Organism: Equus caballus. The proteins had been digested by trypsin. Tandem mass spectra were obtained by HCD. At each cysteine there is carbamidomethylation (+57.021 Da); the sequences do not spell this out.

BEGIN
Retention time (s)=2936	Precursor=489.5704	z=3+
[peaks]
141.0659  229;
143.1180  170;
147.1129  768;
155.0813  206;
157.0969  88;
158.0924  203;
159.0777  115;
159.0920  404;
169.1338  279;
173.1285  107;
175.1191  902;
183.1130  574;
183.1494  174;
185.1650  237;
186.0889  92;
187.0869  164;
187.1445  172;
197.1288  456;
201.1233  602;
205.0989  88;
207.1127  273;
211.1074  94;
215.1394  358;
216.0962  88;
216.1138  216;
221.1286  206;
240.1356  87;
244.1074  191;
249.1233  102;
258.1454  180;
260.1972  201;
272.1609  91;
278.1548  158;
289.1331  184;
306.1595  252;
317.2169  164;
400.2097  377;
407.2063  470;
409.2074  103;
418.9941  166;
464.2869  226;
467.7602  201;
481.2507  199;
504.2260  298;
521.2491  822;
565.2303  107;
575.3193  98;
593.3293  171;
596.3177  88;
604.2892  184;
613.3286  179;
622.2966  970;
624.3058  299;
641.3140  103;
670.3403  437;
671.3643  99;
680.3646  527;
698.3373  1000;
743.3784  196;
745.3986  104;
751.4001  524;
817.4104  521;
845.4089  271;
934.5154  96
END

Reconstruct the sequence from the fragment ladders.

Precursor: m/z 489.5704; charge: 3+; neutral mass: 1465.689 Da.

Beginning at water plus a proton (19.018), read the y ions from the C-terminus:
y1 175.1191: +156.1013 = R
y2 306.1595: +131.0404 = M
y3 407.2063: +101.0468 = T
y4 521.2491: +114.0428 = N
y5 622.2966: +101.0475 = T
Last y ion to MH+: 844.40 = residues not identified by this step

b series (read from the N-terminus; start 1.007, a proton):
b2 244.1074: +243.1001 = possibly D + Q, or E + N, or G + W
b3 400.2097: +156.1023 = R
b(n) 641.3140: +241.1043 = residues not identified by this step
b(n) 698.3373: +57.0233 = G
b(n) 845.4089: +147.0716 = F

The steps fix (243.1001 Da)R(241.1043 Da)GFTNTMR, where a mass stands for residues that they leave open.

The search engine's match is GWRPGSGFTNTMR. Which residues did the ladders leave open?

- GW: calculated 243.101, observed 243.1001
- PGS: calculated 241.106, observed 241.1043
Whole peptide: calculated 1465.688 Da, measured 1465.689.

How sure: 0.99
Fragment matches: 158.09 = y1-NH3+; 159.09 = Imm-W; 175.12 = y1+; 216.11 = a2+; 244.11 = b2+; 289.13 = y2-NH3+; 306.16 = y2+; 400.21 = b3+; 407.21 = y3+; 504.23 = y4-NH3+; 521.25 = y4+; 604.29 = y5-H2O+; 622.30 = y5+; 641.31 = b6+; 670.34 = a7+; 698.34 = b7+; 817.41 = a8+; 845.41 = b8+